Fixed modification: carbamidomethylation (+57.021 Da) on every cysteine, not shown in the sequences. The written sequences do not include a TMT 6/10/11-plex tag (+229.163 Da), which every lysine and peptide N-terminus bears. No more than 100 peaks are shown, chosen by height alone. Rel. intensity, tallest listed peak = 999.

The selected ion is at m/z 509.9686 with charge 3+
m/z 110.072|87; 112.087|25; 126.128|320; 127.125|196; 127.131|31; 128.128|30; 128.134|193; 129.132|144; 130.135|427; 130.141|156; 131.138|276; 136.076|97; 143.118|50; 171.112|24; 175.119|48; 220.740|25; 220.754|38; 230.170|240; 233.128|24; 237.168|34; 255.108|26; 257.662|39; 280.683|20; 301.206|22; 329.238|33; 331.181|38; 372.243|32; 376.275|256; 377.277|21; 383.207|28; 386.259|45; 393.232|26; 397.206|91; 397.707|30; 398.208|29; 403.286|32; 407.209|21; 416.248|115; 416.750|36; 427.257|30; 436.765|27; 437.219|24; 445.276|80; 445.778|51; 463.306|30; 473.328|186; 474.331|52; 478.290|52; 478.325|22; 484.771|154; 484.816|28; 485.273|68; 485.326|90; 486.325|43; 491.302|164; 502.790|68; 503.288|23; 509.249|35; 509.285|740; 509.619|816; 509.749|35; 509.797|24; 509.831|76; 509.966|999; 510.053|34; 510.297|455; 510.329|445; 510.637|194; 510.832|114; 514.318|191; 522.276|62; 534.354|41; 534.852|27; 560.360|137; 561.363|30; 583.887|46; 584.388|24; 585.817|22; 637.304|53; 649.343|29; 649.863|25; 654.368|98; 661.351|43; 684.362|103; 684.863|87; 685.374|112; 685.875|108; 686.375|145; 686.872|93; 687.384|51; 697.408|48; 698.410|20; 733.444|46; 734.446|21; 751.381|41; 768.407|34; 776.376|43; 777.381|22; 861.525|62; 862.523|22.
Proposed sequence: AAIPDRDPSK
Match confidence: near certain
Modified residues: only the fixed ones
Chemical formula: C61[13C]8H116N16[15N]2O20
Theoretical neutral mass: 1526.8822 Da
Share of listed intensity explained: 46%
Bond coverage: 8 of 9
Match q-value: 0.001
Organism: Oceanidesulfovibrio marinus
Measured neutral mass: 1526.884 Da
Residues the ladder does not order: P4-D5
Ions assigned:
  112.087 imm(R-NH3)
  126.128 reporter ion
  127.125 reporter ion
  127.131 reporter ion
  128.128 reporter ion
  128.134 reporter ion
  129.132 reporter ion
  130.135 reporter ion
  130.141 reporter ion
  131.138 reporter ion
  230.170 whole tag
  280.683 y3++
  301.206 b1
  372.243 b2
  376.275 y1
  377.277 y1 M+1
  397.206 int. AIPD
  398.208 int. AIPD M+1
  416.248 y5++
  416.750 y5++ M+1
  427.257 b6++
  463.306 y2
  484.771 b7++
  485.273 b7++ M+1
  485.326 b3
  486.325 b3 M+1
  509.966 parent+++
  510.297 parent+++ M+1
  560.360 y3
  561.363 y3 M+1
  697.408 b5
  698.410 b5 M+1

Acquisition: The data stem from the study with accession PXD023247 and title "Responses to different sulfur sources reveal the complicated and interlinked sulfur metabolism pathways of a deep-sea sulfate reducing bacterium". The sample analysed here came from Oceanidesulfovibrio marinus. Recorded for this sample: run type: fraction series; strain: CS1; material: cells. Protease: trypsin. Acquisition: HCD on Q Exactive Plus.